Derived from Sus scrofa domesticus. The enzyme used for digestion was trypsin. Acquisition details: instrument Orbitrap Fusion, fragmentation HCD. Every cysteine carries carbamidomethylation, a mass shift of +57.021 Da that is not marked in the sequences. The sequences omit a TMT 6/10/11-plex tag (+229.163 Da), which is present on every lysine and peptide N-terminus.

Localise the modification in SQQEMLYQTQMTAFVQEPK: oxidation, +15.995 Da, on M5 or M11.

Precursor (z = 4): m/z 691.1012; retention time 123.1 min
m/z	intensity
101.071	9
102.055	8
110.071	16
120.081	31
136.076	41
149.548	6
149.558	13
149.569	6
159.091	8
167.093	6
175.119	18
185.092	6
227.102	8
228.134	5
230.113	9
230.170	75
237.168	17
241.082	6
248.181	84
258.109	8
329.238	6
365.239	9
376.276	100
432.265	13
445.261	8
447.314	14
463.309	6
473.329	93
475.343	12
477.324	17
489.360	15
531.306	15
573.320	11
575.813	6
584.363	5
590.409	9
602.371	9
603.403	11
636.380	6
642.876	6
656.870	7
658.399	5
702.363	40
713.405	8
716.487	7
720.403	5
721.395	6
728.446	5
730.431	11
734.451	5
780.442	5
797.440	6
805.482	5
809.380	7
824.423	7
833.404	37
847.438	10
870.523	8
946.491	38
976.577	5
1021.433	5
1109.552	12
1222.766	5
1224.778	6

The observation of b5 at 833.404, b6 at 946.491 and b7 at 1109.552 is consistent with M11 and inconsistent with M5. The peptide is SQQEMLYQTQM[+15.9949]TAFVQEPK, with the modification on M11.

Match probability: 99%
What each peak is: 376.276 -> y1, 473.329 -> y2, 237.168 -> y2²⁺, 602.371 -> y3, 730.431 -> y4, 445.261 -> b2, 573.320 -> b3, 702.363 -> b4, 833.404 -> b5, 946.491 -> b6, 1109.552 -> b7, 584.363 -> y3-H2O, 713.405 -> y4-NH3, 227.102 -> internal EP, 228.134 -> internal VQ, 230.113 -> internal QT, 258.109 -> internal QE, 101.071 -> imm. Q, 102.055 -> imm. E, 120.081 -> imm. F, 136.076 -> imm. Y, 230.170 -> tag ion